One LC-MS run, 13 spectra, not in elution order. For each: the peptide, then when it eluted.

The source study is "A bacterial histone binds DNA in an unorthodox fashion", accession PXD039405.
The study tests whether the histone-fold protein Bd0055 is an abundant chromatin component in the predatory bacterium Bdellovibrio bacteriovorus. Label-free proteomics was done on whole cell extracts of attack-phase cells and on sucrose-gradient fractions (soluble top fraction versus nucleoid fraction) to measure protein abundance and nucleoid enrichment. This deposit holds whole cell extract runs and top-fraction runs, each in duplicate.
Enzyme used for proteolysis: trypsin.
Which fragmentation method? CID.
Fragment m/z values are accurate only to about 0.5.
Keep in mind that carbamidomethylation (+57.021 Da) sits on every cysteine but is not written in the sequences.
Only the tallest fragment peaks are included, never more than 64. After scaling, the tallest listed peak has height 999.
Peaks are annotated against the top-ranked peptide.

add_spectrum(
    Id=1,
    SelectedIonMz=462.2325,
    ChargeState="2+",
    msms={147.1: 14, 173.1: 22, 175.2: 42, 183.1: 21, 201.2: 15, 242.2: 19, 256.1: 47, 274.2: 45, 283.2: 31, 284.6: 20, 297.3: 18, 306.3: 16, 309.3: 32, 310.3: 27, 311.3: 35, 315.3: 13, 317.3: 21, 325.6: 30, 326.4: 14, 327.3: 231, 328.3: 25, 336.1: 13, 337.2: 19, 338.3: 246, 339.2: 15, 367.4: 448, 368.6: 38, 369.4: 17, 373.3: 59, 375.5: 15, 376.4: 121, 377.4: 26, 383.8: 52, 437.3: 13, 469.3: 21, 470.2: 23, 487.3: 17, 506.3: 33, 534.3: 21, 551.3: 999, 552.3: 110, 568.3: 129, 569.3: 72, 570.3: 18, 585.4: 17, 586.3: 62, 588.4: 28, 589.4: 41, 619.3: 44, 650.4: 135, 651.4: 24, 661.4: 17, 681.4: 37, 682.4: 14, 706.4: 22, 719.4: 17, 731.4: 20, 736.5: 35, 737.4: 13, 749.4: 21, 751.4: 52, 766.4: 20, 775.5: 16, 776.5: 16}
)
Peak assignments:
y(1): 175.2
y(2): 338.3
y(4): 551.3
y(5): 650.4
y(6): 751.4
y(6)(2+): 376.4
b(2): 173.1
b(3): 274.2
b(4): 373.3
b(6): 586.3
b(7): 749.4
y(4)-NH3: 534.3
y(6)-H2O(2+): 367.4
b(3)-H2O: 256.1
b(5)-H2O: 469.3
b(5)-NH3: 470.2
b(6)-H2O: 568.3
y(4) iso1: 552.3
y(5) iso1: 651.4
Top hit: GDTVNVYR
Match probability: 99%
RT (min): 45.9

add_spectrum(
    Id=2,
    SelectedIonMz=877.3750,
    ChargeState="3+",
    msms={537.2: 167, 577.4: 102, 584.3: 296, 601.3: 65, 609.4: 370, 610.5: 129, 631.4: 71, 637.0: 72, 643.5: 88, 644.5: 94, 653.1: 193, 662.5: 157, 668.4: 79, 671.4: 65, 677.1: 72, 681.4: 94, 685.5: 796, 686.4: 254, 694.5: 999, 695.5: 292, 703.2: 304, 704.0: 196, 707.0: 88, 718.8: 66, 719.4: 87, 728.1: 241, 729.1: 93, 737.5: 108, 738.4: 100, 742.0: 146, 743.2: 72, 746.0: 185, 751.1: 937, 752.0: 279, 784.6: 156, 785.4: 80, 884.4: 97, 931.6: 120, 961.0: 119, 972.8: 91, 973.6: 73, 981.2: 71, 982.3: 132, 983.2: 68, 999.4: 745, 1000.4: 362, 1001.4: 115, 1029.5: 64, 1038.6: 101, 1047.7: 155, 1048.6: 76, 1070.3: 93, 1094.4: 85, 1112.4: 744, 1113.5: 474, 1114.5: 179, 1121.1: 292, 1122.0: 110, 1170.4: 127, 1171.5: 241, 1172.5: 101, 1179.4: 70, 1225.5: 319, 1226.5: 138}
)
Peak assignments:
y(4): 537.2
y(5): 668.4
y(7): 884.4
y(8): 999.4
y(9): 1112.4
y(10): 1225.5
b(6): 631.4
b(9): 1070.3
b(10)(2+): 609.4
b(12)(2+): 703.2
b(16)(2+): 931.6
b(18)(2+): 1047.7
b(19)(2+): 1121.1
y(8)-H2O: 981.2
y(9)-H2O: 1094.4
b(12)-H2O(2+): 694.5
b(13)-H2O(2+): 751.1
b(18)-H2O(2+): 1038.6
y(8)-NH3 or b(17)(2+): 982.3
y(9) iso1: 1113.5
y(10) iso1: 1226.5
Top hit: DAGIHHM[Oxidation]YEM[Oxidation]STLIDDTMFNEK
Match probability: 99%
RT (min): 103.1

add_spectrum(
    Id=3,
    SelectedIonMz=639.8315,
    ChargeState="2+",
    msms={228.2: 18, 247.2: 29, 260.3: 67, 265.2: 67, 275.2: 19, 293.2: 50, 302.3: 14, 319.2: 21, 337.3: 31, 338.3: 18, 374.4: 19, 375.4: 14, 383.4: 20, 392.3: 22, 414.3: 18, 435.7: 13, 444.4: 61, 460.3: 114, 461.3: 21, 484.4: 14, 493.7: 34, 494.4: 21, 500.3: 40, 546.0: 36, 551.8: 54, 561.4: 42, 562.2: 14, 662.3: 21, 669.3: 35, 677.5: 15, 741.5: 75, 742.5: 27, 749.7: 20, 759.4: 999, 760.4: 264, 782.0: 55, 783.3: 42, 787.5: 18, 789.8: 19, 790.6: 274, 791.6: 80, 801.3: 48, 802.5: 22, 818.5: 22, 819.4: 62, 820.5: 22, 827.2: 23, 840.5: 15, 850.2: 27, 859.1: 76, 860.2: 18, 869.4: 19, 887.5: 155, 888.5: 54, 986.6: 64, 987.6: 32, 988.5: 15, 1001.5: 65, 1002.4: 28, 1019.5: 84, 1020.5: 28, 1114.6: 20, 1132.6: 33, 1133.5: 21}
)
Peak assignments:
y(2): 260.3
y(4): 460.3
y(6): 662.3
y(7): 759.4
y(8): 887.5
y(8)(2+): 444.4
y(9): 986.6
b(2): 293.2
b(3): 392.3
b(7): 819.4
b(9): 1019.5
b(10): 1132.6
y(7)-H2O: 741.5
b(7)-H2O: 801.3
b(9)-H2O: 1001.5
b(10)-H2O: 1114.6
a(2): 265.2
y(4) iso1: 461.3
y(7)-H2O iso1: 742.5
y(7) iso1: 760.4
b(7) iso1: 820.5
y(8) iso1: 888.5
y(9) iso1: 987.6
b(9) iso1: 1020.5
b(10) iso1: 1133.5
Top hit: EYVKPSDAELK
Match probability: 99%
RT (min): 50.5

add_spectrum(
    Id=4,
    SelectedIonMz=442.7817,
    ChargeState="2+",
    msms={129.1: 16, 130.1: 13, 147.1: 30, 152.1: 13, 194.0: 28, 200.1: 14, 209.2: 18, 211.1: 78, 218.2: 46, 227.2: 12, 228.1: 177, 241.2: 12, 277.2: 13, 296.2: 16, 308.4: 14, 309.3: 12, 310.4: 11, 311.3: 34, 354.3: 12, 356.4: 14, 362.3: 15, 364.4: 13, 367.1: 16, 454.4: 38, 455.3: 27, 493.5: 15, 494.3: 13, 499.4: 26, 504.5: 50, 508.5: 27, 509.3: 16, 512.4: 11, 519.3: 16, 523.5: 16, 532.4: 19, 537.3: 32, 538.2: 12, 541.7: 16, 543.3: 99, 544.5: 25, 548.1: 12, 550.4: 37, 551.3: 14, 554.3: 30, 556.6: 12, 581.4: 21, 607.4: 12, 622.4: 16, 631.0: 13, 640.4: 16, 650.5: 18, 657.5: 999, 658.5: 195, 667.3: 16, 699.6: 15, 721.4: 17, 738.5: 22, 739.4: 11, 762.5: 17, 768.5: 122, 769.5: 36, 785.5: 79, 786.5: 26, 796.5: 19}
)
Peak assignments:
y(1): 147.1
y(2): 218.2
y(5): 543.3
y(6): 657.5
y(7): 785.5
b(2): 228.1
b(4): 455.3
b(5): 554.3
b(7): 738.5
y(7)-NH3: 768.5
b(2)-NH3: 211.1
b(5)-NH3: 537.3
b(5)-NH3 iso1: 538.2
y(5) iso1: 544.5
y(6) iso1: 658.5
b(7) iso1: 739.4
y(7)-NH3 iso1: 769.5
y(7) iso1: 786.5
Top hit: VQNLVLAK
Match probability: 99%
RT (min): 58.1

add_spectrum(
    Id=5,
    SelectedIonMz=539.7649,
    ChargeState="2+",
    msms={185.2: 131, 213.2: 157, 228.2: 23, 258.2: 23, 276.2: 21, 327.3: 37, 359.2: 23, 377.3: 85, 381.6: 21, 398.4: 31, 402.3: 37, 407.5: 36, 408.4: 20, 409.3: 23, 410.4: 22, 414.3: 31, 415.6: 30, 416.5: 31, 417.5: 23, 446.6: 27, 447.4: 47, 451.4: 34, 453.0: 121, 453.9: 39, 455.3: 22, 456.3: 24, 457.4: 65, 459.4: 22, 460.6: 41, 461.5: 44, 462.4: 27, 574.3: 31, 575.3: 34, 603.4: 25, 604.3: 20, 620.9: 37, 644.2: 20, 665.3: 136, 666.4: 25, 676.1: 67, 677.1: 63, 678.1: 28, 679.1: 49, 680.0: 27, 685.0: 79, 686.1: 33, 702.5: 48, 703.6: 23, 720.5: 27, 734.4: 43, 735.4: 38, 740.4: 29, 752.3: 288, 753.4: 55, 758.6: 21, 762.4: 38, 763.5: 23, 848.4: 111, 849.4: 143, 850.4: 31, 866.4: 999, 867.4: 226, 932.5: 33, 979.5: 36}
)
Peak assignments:
y(2): 276.2
y(3): 377.3
y(5): 665.3
y(6): 752.3
y(7): 866.4
y(8): 979.5
b(2): 213.2
b(3): 327.3
b(4): 414.3
b(5): 574.3
b(8): 932.5
y(2)-H2O: 258.2
y(3)-H2O: 359.2
y(6)-H2O: 734.4
y(7)-H2O: 848.4
y(7)-NH3: 849.4
a(2): 185.2
y(5) iso1: 666.4
y(6) iso1: 753.4
y(7)-NH3 iso1: 850.4
y(7) iso1: 867.4
Top hit: VLNSCQTEK
Match probability: 99%
RT (min): 27.7

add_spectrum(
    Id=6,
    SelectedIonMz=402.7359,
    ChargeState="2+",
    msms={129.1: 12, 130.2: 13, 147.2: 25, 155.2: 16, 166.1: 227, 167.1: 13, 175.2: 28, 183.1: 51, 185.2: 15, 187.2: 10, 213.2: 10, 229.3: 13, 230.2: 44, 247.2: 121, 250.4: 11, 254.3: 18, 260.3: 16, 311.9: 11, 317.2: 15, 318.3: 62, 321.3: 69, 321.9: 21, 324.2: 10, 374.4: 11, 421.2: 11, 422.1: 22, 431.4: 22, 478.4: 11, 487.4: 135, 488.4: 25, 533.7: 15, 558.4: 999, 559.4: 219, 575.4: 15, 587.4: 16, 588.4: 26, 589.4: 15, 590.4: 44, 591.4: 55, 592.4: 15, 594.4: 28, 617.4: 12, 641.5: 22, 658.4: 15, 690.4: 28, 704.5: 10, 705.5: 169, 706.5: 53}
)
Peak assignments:
y(1): 147.2
y(5): 487.4
y(6): 558.4
y(7): 705.5
b(2): 247.2
b(3): 318.3
b(4): 431.4
b(2)-NH3: 230.2
y(6) iso1: 559.4
y(7) iso1: 706.5
Top hit: VM[Oxidation]AIGGLK
Match probability: 99%
RT (min): 49.9

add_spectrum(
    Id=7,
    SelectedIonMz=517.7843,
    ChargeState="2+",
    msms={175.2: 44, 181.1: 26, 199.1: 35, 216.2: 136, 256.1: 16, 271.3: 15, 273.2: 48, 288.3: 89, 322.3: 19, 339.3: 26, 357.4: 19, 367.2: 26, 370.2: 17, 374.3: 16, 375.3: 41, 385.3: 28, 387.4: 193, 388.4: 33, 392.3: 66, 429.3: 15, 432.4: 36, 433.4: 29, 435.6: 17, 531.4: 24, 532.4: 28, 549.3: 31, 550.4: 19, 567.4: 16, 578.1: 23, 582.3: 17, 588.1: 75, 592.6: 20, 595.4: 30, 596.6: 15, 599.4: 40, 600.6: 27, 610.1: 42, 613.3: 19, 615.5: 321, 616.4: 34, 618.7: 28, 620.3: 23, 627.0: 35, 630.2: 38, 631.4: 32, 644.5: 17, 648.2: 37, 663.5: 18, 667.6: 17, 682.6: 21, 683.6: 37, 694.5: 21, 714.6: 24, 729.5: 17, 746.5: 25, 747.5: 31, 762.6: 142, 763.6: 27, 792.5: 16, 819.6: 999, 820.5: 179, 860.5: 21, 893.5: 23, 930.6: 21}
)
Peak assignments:
y(1): 175.2
y(2): 288.3
y(3): 387.4
y(5): 615.5
y(6): 762.6
y(7): 819.6
b(2): 216.2
b(3): 273.2
b(5): 549.3
b(7): 747.5
b(8): 860.5
y(8)-NH3: 930.6
b(2)-NH3: 199.1
b(5)-H2O: 531.4
b(5)-NH3: 532.4
y(3) iso1: 388.4
y(5) iso1: 616.4
y(6) iso1: 763.6
y(7) iso1: 820.5
Top hit: SQGFEVVLR
Match probability: 99%
RT (min): 91.6

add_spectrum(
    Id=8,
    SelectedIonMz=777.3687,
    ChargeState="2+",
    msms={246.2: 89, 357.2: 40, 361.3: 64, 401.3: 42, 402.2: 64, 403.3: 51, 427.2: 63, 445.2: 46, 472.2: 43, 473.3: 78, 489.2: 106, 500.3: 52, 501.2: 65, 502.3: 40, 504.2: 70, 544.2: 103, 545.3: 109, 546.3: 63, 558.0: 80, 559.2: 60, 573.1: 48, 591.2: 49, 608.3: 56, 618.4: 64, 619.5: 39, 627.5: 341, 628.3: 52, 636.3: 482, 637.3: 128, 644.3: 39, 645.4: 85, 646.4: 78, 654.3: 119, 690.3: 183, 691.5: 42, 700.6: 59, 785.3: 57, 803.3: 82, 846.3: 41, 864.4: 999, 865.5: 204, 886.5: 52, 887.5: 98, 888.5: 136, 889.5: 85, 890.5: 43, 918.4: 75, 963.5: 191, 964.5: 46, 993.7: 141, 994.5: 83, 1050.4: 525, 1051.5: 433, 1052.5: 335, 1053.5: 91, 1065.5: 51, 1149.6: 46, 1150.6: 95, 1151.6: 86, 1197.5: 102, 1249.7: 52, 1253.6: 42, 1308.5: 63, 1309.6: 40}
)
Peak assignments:
y(2): 246.2
y(3): 361.3
y(4): 489.2
y(5): 636.3
y(7): 864.4
y(8): 963.5
y(9): 1050.4
y(10): 1197.5
b(3): 357.2
b(4): 504.2
b(5): 591.2
b(6): 690.3
b(7): 803.3
b(8): 918.4
b(9): 1065.5
y(4)-NH3: 472.2
y(5)-H2O: 618.4
y(7)-H2O: 846.3
y(11)-H2O(2+): 654.3
b(7)-H2O: 785.3
y(5) iso1: 637.3
y(7) iso1: 865.5
y(8) iso1: 964.5
y(9) iso1: 1051.5
Top hit: LDQM[Oxidation]SVIDFQDAR
Match probability: 99%
RT (min): 102.2

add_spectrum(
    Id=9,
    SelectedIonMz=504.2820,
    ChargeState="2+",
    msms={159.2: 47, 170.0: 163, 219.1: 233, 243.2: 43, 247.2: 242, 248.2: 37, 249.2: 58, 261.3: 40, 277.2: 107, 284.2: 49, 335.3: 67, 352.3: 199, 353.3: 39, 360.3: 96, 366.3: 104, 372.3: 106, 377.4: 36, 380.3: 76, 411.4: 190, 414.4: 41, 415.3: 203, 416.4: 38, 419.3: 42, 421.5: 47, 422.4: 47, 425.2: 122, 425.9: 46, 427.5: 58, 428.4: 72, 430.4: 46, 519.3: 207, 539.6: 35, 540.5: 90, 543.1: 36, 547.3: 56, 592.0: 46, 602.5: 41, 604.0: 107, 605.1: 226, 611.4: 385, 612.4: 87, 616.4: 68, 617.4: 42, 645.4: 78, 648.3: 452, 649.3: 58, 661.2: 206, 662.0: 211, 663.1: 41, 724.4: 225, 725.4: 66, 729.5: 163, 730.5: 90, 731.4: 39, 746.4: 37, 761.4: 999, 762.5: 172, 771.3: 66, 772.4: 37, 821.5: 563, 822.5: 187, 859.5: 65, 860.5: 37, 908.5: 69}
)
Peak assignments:
y(4): 372.3
y(5): 519.3
y(6): 648.3
y(7): 761.4
y(8): 908.5
b(2): 247.2
b(3): 360.3
a(2): 219.1
y(6) iso1: 649.3
y(7) iso1: 762.5
Top hit: VFLEFPAGK
Match probability: 85%
RT (min): 106.1

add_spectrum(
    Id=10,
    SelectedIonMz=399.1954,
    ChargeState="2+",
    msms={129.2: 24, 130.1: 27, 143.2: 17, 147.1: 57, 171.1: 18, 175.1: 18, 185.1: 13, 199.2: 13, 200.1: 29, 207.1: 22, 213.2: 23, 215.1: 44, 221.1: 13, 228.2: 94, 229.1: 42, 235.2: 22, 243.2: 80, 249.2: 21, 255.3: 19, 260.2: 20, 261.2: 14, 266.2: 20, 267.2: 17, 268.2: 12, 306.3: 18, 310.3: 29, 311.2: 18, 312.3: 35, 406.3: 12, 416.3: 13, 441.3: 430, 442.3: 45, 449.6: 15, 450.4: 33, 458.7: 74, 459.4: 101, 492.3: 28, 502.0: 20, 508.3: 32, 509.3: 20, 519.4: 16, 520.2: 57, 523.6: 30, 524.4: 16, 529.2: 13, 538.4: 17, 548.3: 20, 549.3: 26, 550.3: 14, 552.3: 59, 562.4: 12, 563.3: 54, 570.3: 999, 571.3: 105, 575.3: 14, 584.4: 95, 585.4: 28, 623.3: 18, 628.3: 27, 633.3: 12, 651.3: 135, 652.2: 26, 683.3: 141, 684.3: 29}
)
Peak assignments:
y(1): 147.1
y(3): 441.3
y(4): 570.3
y(5): 683.3
b(3): 228.2
b(5): 520.2
b(6): 651.3
y(1)-NH3: 130.1
y(2)-H2O: 260.2
y(4)-H2O: 552.3
a(3): 200.1
y(3) iso1: 442.3
y(4) iso1: 571.3
b(6) iso1: 652.2
y(5) iso1: 684.3
Top hit: GGIEYMK
Match probability: 99%
RT (min): 51.0

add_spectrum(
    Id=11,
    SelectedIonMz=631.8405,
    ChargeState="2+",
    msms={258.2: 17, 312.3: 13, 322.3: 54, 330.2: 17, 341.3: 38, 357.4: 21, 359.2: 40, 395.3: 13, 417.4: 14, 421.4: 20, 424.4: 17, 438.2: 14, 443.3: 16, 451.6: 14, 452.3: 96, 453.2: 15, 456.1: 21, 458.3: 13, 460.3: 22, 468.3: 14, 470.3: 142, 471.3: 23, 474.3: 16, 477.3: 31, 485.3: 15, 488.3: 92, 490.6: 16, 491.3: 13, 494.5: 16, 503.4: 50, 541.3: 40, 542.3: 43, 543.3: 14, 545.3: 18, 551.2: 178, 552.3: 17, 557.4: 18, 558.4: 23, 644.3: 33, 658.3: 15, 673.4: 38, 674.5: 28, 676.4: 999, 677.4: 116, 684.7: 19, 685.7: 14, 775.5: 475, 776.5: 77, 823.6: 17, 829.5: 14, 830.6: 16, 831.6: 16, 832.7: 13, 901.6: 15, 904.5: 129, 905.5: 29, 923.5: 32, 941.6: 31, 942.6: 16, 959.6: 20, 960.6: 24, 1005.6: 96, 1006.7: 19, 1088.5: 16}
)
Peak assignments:
y(2): 322.3
y(3): 421.4
y(6): 676.4
y(7): 775.5
y(8): 904.5
y(9): 1005.6
y(9)(2+): 503.4
b(4): 359.2
b(5): 488.3
b(7): 644.3
b(10): 941.6
b(4)-H2O: 341.3
b(5)-H2O: 470.3
b(10)-H2O: 923.5
a(5): 460.3
y(6) iso1: 677.4
y(7) iso1: 776.5
y(8) iso1: 905.5
b(10) iso1: 942.6
y(9) iso1: 1006.7
Top hit: SGLTEVGPTVFR
Match probability: 99%
RT (min): 101.4

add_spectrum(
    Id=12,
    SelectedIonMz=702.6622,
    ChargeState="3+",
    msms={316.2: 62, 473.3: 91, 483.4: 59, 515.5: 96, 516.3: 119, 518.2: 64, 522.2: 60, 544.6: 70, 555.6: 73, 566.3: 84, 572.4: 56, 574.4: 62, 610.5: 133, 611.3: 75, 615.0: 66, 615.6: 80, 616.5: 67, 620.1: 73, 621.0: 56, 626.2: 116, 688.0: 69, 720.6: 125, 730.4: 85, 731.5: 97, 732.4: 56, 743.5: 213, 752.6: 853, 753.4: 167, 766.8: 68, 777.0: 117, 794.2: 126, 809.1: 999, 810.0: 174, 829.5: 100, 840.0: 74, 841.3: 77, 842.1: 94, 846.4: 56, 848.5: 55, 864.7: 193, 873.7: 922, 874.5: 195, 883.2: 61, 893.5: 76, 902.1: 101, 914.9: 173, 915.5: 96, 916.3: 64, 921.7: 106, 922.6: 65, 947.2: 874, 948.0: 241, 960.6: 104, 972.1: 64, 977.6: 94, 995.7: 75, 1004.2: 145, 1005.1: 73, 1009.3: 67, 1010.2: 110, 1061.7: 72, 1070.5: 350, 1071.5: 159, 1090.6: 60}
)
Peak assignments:
y(4): 518.2
y(6): 794.2
y(7): 893.5
y(12)(2+): 688.0
y(13)(2+): 752.6
y(14)(2+): 809.1
y(15)(2+): 873.7
y(16)(2+): 947.2
y(17)(2+): 1004.2
b(13)(2+): 730.4
y(13)-H2O(2+): 743.5
b(8)-NH3: 915.5
b(8)-NH3 iso1: 916.3
Top hit: VNM[Oxidation]ELEVTGSHVM[Oxidation]EELEK
Match probability: 99%
RT (min): 89.2

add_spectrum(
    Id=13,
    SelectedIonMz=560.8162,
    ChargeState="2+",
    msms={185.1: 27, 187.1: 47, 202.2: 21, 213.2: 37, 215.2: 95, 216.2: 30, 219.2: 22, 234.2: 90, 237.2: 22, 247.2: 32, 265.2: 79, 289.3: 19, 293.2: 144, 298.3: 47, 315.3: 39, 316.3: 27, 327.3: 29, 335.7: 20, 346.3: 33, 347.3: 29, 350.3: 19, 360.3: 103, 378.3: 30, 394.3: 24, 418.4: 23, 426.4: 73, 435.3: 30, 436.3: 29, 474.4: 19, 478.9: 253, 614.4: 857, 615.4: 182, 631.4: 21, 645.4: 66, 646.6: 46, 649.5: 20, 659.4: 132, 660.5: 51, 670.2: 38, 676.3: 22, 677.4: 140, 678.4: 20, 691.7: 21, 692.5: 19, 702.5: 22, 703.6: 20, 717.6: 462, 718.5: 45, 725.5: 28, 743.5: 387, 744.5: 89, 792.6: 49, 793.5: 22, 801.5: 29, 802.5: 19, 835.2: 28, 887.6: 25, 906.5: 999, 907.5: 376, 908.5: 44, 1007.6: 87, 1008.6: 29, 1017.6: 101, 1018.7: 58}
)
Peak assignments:
y(2): 234.2
y(6): 614.4
y(7): 743.5
y(8): 906.5
y(9): 1007.6
b(2): 215.2
b(3): 378.3
b(6): 677.4
b(8): 887.6
y(4)-H2O: 426.4
y(7)-H2O: 725.5
b(3)-H2O: 360.3
b(6)-H2O: 659.4
a(2): 187.1
a(3): 350.3
y(6) iso1: 615.4
b(6)-H2O iso1: 660.5
b(6) iso1: 678.4
y(7) iso1: 744.5
y(8) iso1: 907.5
y(9) iso1: 1008.6
Top hit: LTYEGLPLSK
Match probability: 99%
RT (min): 96.6